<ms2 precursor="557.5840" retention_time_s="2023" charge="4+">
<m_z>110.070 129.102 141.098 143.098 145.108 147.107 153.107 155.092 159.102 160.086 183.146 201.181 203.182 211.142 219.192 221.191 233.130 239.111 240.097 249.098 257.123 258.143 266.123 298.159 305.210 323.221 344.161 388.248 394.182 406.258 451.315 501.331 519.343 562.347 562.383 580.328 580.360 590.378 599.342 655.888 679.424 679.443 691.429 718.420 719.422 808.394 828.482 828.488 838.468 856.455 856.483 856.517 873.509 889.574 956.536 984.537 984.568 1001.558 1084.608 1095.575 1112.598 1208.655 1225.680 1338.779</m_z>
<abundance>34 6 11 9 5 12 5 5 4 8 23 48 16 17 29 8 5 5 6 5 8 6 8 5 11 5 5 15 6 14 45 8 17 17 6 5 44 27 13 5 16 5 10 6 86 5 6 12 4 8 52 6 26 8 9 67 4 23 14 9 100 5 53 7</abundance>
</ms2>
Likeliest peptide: (itraq8)-TLAEHQQLIPLVEK(itraq8) - very high
Molecular formula: C87[13C]14H171N25[15N]2O28; Monoisotopic mass: 2226.3197 Da; Bonds covered: 13 of 13; Organism: Mus musculus
Matched peaks:
ion	m/z
y1 +K(itraq8)	451.315
y2 +E	580.360
y3 +V	679.424
y5 +PL	889.574
b1 +(itraq8)-T	406.258
b2 +L	519.343
b3 +A	590.378
b4 +E	719.422
b5 +H	856.483
b6 +Q	984.537
b7 +Q	1112.598
b8 +L	1225.680
b9 +I	1338.779
b10^2 +P	718.420
y2-H2O	562.347
y4-NH3^2	388.248
b2-H2O	501.331
b5-H2O	838.468
b7-NH3	1095.575
b8-NH3	1208.655
a3	562.383
a4	691.429
a5	828.488
a7	1084.608
int IP	211.142
int QQ	257.123
int HQ	266.123
int HQQ	394.182
H immonium	110.070
intact tag	305.210

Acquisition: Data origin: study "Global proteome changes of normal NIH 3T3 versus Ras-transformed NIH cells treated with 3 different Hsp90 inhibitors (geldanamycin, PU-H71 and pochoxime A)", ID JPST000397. Taxonomy: Mus musculus. Recorded for this sample: material: cultured fibroblast cells; time: 24 h treatment; medium: DMEM with 10% fetal bovine serum; mixed in run: normal NIH-3T3 and Ras-transformed NIH-3T3 cells treated with vehicle (DMSO), geldanamycin, PU-H71 or pochoxime A. Protease for the digest: trypsin. Source instrument: TripleTOF 5600.